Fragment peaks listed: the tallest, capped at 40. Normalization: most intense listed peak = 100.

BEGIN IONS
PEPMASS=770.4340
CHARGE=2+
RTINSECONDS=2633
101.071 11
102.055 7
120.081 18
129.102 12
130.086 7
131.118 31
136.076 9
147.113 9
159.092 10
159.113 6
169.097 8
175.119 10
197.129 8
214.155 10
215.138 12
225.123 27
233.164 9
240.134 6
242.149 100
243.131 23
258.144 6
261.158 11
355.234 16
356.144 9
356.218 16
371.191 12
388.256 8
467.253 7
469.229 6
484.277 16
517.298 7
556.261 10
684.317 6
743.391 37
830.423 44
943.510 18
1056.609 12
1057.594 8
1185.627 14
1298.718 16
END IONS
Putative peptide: IQLELISPEELQK
Chance of being right: 99%
Could also be: none in contention
Modified residues: none
Intensity explained: 68%
Cleavages seen: 9 of 12
Source protein: K Homology domain-containing protein (PCOR1329_LOCUS12394, A0ABN9QLD8)
Order taken from the database: I1-Q2, P8-E9, L11-Q12
Ion assignments:
- Imm-Q, 101.071
- Imm-E, 102.055
- y1-H2O+, 129.102
- y1-NH3+, 130.086
- y1+, 147.113
- a2+, 214.155
- b2-NH3+, 225.123
- b2+, 242.149
- y2-NH3+, 258.144
- b3+, 355.234
- internal PEE, 356.144
- internal LEL, 356.218
- internal QLE, 371.191
- y3+, 388.256
- b4-NH3+, 467.253
- internal PEEL, 469.229
- b4+, 484.277
- y4+, 517.298
- y6+, 743.391
- y7+, 830.423
- y8+, 943.510
- y10+, 1185.627
- y11+, 1298.718

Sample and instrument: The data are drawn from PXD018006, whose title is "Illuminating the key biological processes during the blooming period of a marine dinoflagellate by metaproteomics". The sample under study is from Prorocentrum donghaiense. Enzyme: trypsin. The mass spectrometer used was Q Exactive HF, with HCD as the fragmentation method.